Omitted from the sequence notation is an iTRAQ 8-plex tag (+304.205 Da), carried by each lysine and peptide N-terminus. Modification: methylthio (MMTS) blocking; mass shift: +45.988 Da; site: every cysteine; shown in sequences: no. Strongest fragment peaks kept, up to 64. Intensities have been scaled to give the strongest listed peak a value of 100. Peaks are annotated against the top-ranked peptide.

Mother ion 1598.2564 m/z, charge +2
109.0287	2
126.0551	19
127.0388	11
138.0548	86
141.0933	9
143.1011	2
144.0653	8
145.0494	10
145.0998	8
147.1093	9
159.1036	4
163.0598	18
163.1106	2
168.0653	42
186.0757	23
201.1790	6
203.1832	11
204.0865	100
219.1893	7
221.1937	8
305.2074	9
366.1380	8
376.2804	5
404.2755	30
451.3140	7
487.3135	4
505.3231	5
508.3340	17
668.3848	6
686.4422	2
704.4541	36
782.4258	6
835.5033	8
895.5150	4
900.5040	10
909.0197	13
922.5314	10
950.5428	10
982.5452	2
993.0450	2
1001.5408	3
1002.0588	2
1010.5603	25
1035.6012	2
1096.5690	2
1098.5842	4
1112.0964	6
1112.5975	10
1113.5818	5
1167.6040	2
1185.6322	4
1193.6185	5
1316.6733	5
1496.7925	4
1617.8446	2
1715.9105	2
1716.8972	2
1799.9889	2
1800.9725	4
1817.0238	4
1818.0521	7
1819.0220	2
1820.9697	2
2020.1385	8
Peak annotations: {"451.3140": "y1", "508.3340": "y2", "704.4541": "y4", "835.5033": "y5", "922.5314": "y6", "1035.6012": "y7", "404.2755": "b1", "505.3231": "b2", "668.3848": "b3", "782.4258": "b4", "895.5150": "b5", "982.5452": "b6", "1113.5818": "b7", "686.4422": "y4-H2O", "487.3135": "b2-H2O", "1096.5690": "b7-NH3", "1193.6185": "b8-NH3", "376.2804": "a1", "138.0548": "ox HexNAc fragment", "144.0653": "ox HexNAc fragment", "168.0653": "ox HexNAc-2H2O", "186.0757": "ox HexNAc-H2O", "204.0865": "ox HexNAc", "366.1380": "ox HexHexNAc", "909.0197": "Y0 2+", "1010.5603": "Y1 2+", "1112.0964": "Y2 2+", "1817.0238": "Y0", "305.2074": "tag ion", "1112.5975": "Y2 2+ isotope"}
Potential peptides:
#1 VTYN[+1378.4757]LSMPVGK (confidence 0.90)
PTMs: an N-glycan of composition HexNAc2Hex6 on N4
Molecular formula: C120[13C]14H223N21[15N]2O62S
Calculated monoisotopic mass: 3194.5135 Da
Mass error: -4.8 ppm
Bond coverage: 9 of 10
Residues whose order the peaks leave open: P8-V9

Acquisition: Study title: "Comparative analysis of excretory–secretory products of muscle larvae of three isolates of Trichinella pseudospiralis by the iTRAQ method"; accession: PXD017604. Origin (species): Trichinella pseudospiralis. The sample: material: excretory-secretory products of muscle larvae; time: muscle larva stage; isolates mixed: USA, Australia, Russia (2 channels each). Protease: trypsin. Spectrometer: Q Exactive.